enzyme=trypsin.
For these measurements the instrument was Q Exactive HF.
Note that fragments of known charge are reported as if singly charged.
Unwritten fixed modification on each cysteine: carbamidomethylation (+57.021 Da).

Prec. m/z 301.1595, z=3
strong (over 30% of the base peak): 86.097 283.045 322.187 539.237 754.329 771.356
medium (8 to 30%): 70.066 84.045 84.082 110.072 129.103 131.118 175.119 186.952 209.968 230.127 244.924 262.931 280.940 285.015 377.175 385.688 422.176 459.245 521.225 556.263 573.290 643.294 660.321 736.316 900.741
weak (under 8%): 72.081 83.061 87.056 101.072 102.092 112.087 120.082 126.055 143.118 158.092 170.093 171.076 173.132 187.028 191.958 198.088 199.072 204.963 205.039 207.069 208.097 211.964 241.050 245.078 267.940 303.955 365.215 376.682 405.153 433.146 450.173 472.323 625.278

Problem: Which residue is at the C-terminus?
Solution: Arginine, written R.

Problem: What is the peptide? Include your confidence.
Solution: LQSNHFR (0.98)

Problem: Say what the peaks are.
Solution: 86.097 is immonium L/I, 771.356 is y6-NH3, 322.187 is y2, 230.127 is y3++, 175.119 is y1, 573.290 is y4, 110.072 is immonium H, 385.688 is y6-H2O++, 459.245 is y3, 660.321 is y5, 643.294 is y5-NH3, 84.045 is immonium Q-NH3, 556.263 is y4-NH3, 120.082 is immonium F, 112.087 is immonium R-NH3, 158.092 is y1-NH3, 87.056 is immonium N, 101.072 is immonium Q